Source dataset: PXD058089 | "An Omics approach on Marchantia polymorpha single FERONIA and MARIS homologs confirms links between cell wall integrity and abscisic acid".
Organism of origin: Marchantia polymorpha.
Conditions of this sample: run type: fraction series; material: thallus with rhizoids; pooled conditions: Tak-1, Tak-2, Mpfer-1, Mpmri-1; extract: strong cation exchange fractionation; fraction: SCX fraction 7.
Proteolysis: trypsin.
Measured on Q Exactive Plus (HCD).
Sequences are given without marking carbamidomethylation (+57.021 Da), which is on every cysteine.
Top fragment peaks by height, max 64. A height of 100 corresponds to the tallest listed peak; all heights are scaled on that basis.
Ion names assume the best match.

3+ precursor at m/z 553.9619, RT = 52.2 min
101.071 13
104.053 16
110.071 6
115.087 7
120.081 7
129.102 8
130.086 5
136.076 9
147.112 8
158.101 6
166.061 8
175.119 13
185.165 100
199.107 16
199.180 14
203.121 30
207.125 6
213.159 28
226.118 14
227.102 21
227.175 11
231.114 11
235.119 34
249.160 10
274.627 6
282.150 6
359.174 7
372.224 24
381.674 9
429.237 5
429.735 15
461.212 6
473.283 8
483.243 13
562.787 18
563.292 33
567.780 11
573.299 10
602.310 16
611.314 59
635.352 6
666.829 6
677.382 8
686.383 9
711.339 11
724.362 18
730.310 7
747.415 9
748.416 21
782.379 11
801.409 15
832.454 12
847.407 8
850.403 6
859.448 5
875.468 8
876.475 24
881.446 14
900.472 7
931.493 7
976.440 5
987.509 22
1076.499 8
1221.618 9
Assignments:
y1 147.11
y3 372.22
y5 573.30
y6 686.38
y7 801.41
y8 900.47
y9 987.51
y10++ 562.79
y11 1221.62
y11++ 611.31
y13++ 724.36
y13+++ 483.24
b2 213.16
y1-H2O 129.10
y1-NH3 130.09
y11-H2O++ 602.31
y12-H2O++ 666.83
a2 185.17
PEPH internal 461.21
Imm-Q 101.07
Imm-H 110.07
Match: LVPEPHSVDLSNPQK, very strong
Chemical formula: C73H118N20O24
Theoretical neutral mass: 1658.8628 Da
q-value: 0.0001
Precursor neutral mass: 1658.864 Da
Stretches of unproven order: L1-V2, P3-E4, S11-N12, P13-Q14